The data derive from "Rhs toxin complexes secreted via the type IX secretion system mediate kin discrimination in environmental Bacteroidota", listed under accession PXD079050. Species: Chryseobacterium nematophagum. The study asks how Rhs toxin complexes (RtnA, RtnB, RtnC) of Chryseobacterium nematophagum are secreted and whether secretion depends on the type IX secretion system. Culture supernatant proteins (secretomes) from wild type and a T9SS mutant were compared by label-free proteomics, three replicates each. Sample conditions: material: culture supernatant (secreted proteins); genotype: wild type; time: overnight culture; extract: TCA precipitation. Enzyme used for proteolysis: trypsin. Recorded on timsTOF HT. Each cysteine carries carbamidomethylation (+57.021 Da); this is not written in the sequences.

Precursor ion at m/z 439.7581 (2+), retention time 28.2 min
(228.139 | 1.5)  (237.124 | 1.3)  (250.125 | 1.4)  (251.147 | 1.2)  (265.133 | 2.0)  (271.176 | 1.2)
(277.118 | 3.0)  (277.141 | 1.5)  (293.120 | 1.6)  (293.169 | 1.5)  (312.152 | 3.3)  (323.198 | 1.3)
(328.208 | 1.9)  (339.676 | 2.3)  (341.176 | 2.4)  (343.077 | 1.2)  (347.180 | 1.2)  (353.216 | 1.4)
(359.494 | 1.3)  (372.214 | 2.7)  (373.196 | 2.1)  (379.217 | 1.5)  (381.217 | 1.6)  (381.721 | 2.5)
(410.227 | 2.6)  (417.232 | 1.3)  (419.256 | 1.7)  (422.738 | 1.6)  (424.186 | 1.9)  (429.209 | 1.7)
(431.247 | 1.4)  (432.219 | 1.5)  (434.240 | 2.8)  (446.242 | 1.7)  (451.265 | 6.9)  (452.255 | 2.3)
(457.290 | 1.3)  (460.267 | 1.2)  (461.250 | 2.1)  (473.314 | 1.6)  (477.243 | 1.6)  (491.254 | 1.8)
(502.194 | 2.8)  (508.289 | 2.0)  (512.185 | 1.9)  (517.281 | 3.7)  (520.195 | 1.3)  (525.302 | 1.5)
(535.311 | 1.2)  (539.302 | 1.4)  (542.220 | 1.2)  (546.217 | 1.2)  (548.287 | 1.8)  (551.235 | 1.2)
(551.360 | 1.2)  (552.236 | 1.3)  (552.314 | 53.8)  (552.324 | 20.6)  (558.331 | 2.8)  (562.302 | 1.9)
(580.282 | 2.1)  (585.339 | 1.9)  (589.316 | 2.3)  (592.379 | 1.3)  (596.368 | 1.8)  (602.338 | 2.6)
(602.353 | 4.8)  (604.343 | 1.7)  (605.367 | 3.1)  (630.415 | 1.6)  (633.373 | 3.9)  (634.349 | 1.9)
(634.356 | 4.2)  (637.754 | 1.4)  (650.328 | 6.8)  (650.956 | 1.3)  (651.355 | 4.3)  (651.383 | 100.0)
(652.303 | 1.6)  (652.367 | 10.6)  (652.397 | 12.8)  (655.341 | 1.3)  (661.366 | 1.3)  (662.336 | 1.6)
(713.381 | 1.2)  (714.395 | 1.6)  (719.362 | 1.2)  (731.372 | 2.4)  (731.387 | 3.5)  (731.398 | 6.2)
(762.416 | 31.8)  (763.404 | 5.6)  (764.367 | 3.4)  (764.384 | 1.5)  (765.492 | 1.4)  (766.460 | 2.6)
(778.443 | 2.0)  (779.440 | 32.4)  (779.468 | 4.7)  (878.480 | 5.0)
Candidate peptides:
1. VQVTYLR [0.99]
Modified residues: none; Precursor mass error: -0.6 ppm; Bonds covered: 4 of 6; Precursor neutral mass: 877.502 Da; Order not shown by the fragments: Y5-R7
Fragment annotation: 271.176: y2-NH3, 381.217: y6-H2O^2, 431.247: precursor-NH3^2, 434.240: y3-NH3, 451.265: y3, 552.314: y4, 633.373: y5-H2O, 634.356: y5-NH3, 651.383: y5, 762.416: y6-NH3, 779.440: y6